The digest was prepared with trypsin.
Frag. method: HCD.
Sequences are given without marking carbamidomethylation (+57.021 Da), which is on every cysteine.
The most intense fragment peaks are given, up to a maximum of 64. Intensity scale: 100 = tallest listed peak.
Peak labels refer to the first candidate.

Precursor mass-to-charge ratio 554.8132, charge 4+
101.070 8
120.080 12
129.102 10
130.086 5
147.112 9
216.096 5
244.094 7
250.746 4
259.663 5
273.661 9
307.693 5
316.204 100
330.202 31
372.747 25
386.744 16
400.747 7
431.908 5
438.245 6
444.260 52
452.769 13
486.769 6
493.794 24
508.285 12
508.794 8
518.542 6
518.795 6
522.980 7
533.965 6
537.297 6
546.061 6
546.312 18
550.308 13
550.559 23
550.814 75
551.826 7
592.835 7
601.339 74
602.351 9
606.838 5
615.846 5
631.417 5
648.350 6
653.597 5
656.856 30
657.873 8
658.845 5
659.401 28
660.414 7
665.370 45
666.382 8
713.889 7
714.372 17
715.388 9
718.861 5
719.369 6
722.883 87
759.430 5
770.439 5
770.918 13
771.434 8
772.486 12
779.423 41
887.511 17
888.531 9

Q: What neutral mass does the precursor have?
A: 2215.224 Da, the result of (m/z minus 1.00728) times 4.

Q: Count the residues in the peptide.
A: 19 residues in total.

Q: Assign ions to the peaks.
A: 722.883 y13++ | 550.814 y10++ | 601.339 y11++ | 444.260 b7++ | 665.370 b11++ | 779.423 y14++ | 330.202 b5++ | 656.856 b11-NH3++ | 659.401 b5 | 493.794 y9++ | 550.559 prec-NH3++++ | 546.312 b4 | 714.372 y13-NH3++ | 887.511 b7 | 386.744 b6++ | 550.308 prec-H2O++++ | 770.918 b14-H2O++ | 120.080 Imm-F | 508.285 b8++ | 772.486 b6 | 129.102 y1-H2O | 273.661 b4++ | 147.112 y1 | 101.070 Imm-Q | 592.835 y11-NH3++ | 713.889 y13-H2O++ | 400.747 y7++ | 244.094 internal DQ | 216.096 internal TN | 606.838 b10-H2O++ | 130.086 y1-NH3

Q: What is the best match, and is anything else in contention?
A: KRNFILDQTNVSAAAQRRK
Confidence: almost certain
Runners-up: none found